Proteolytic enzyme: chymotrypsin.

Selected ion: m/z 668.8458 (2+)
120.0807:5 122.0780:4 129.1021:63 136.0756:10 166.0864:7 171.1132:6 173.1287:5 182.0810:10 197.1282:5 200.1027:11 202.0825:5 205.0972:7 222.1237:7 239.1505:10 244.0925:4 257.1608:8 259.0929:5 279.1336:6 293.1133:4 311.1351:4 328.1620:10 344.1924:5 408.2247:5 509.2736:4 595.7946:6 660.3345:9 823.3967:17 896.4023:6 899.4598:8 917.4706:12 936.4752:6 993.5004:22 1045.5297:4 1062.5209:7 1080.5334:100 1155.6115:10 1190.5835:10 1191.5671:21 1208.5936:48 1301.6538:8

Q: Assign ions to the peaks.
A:
182.08: y1 +Y
823.40: y7
936.48: y8 +I
993.50: y9 +G
1080.53: y10 +S
1208.59: y11 +Q
257.16: b2 +KQ
344.19: b3 +S
1155.61: b11
293.11: y2-H2O
1062.52: y10-H2O
1190.58: y11-H2O
1191.57: y11-NH3
595.79: y11-H2O++
239.15: b2-H2O
660.33: precursor-NH3++
171.11: internal GI
136.08: Y immonium

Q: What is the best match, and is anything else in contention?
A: KQSGIGRELGEY
Confidence in the match: 99%

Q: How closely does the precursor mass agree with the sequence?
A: The m/z calculates to 668.8464, so the error is -0.9 ppm.

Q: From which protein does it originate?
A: Aldehyde dehydrogenase domain-containing protein (alh-2, Q9TXM0), residues 483 to 494; the same sequence is also encoded elsewhere (other genes: 1).